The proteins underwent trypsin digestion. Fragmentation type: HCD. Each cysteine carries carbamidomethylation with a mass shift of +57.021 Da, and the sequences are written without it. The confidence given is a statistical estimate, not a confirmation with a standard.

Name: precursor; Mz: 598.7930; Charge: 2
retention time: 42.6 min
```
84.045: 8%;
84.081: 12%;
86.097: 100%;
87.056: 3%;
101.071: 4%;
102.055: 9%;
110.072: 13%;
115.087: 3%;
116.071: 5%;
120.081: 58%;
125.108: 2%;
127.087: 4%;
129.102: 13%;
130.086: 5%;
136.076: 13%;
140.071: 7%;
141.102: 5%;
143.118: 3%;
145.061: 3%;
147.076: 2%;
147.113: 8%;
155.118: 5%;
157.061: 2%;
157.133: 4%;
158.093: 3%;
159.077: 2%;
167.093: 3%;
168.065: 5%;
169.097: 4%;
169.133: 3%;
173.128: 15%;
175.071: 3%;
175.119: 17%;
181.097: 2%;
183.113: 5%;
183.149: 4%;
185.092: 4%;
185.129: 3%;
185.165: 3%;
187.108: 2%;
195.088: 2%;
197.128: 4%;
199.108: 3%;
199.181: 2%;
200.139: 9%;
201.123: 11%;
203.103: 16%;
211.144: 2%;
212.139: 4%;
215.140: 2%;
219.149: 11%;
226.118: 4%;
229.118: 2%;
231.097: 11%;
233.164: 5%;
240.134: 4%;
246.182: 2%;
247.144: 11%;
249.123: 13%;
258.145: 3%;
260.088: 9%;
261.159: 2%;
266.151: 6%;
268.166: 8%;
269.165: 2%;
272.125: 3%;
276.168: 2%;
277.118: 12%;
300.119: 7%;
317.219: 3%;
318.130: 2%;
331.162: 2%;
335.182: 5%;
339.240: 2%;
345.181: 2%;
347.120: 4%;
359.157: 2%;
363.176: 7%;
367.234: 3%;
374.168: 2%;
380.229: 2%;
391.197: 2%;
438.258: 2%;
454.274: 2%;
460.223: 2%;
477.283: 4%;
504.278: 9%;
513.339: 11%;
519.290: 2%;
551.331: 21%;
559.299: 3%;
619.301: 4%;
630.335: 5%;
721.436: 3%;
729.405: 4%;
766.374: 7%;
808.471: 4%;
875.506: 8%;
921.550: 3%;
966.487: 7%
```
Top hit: TESIFDLSER
Confidence: near certain
Modifications: none
Formula: C51H81N13O20
Precursor error: -0.5 ppm
Explained intensity: 39%
Bond coverage: 7 of 9
Precursor neutral mass: 1195.571 Da
Stretches of unproven order: T1-E2, S8-E9
Labelled peaks:
mz,ion
84.045,immonium E-H2O
86.097,immonium L/I
102.055,immonium E
120.081,immonium F
158.093,y1-NH3
175.119,y1
203.103,a2
231.097,b2
300.119,b3-H2O
318.130,b3
374.168,y3-NH3
391.197,y3
504.278,y4
619.301,y5
766.374,y6
966.487,y8